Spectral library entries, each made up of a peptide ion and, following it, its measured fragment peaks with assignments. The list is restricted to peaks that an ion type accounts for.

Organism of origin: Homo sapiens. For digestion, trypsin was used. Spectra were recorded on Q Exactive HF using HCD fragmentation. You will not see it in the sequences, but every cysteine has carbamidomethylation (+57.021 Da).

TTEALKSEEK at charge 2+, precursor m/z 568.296
[84.081 0.590] = immonium K-NH3
[86.097 0.204] = immonium L/I
[129.102 1.000] = y1-H2O
[130.087 0.593] = y1-NH3
[147.113 0.596] = y1
[175.106 0.510] = a2
[185.092 0.470] = b2-H2O
[203.103 0.635] = b2
[258.145 0.306] = y2-H2O
[276.155 0.441] = y2
[314.134 0.322] = b3-H2O
[403.182 0.200] = b4
[458.243 0.271] = y8-H2O^2
[467.245 0.274] = y8^2
[486.240 0.299] = b9-H2O^2
[492.231 0.481] = y4
[517.771 0.400] = y9^2
[620.321 0.353] = y5
[733.410 0.453] = y6
[804.440 0.738] = y7
[933.485 0.986] = y8
Match probability: 0.99

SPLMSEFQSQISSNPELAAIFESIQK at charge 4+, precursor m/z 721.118
[199.108 0.116] = int PE-CO
[201.124 0.228] = int IS
[211.144 0.081] = int PL
[212.102 0.062] = int NP
[216.098 0.209] = int QS
[227.103 0.333] = int PE
[257.160 0.134] = y2-H2O
[258.145 0.138] = y2-NH3
[275.172 0.173] = y2
[298.176 0.120] = b3
[340.187 0.172] = int PEL
[341.144 0.074] = int NPE
[342.187 0.071] = int PLM
[429.218 0.162] = b4
[454.232 0.068] = int NPEL
[475.288 0.221] = y4
[604.329 0.286] = y5
[627.279 0.112] = b6-H2O
[645.291 0.387] = b6
[673.374 0.087] = y12^2
[751.401 1.000] = y6
[774.355 0.078] = b7-H2O
[792.356 0.285] = b7
[864.489 0.420] = y7
[920.419 0.315] = b8
[935.519 0.568] = y8
[1006.560 0.526] = y9
[1117.502 0.120] = b10-H2O
[1119.640 0.199] = y10
[1135.506 0.263] = b10
[1248.607 0.124] = b11
[1249.616 0.126] = b11 iso1
[1345.736 0.219] = y12
[1518.689 0.068] = b14-H2O
Match probability: 0.99

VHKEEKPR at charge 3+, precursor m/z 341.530
[72.081 0.922] = immonium V
[84.081 0.323] = immonium K-NH3
[110.072 0.384] = immonium H
[136.589 0.023] = y2^2
[175.119 0.109] = y1
[209.139 0.052] = a2
[237.135 0.170] = b2
[255.145 0.024] = y2-NH3
[256.154 0.132] = y4-H2O^2
[265.158 0.058] = y4^2
[266.161 0.099] = int HK
[272.172 0.382] = y2
[308.507 0.670] = y7^3
[320.675 0.027] = y5-H2O^2
[335.527 0.035] = precursor-H2O^3
[376.208 0.052] = b6^2
[377.195 0.037] = int HKE-H2O
[384.723 0.026] = y6-H2O^2
[385.215 0.115] = y6-NH3^2
[393.727 0.383] = y6^2
[395.203 0.039] = int HKE
[400.265 0.064] = y3
[453.253 0.059] = y7-H2O^2
[453.748 0.053] = y7-NH3^2
[462.257 1.000] = y7^2
[476.262 0.026] = b4-H2O
[494.274 0.045] = b4
[529.309 0.094] = y4
[658.352 0.299] = y5
[786.445 0.111] = y6
Match probability: 0.99

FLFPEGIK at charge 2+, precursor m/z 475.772
[70.066 0.069] = immonium P
[84.045 0.010] = immonium E-H2O
[84.081 0.027] = immonium K-NH3
[86.097 0.353] = immonium L/I
[120.081 1.000] = immonium F
[129.102 0.055] = y1-H2O
[130.086 0.023] = y1-NH3
[147.113 0.060] = y1
[217.134 0.029] = int FP-CO
[227.103 0.026] = int PE
[233.165 0.756] = a2
[245.129 0.028] = int FP
[260.198 0.015] = y2
[261.160 0.276] = b2
[272.159 0.030] = y5^2
[284.123 0.046] = int PEG
[317.219 0.129] = y3
[345.694 0.038] = y6^2
[374.171 0.012] = int FPE
[397.209 0.073] = int PEGI
[428.250 0.014] = y4-H2O
[431.191 0.037] = int FPEG
[446.263 0.046] = y4
[525.307 0.018] = y5-H2O
[543.314 0.434] = y5
[672.371 0.063] = y6-H2O
[690.382 0.573] = y6
[803.465 0.066] = y7
Match probability: 0.99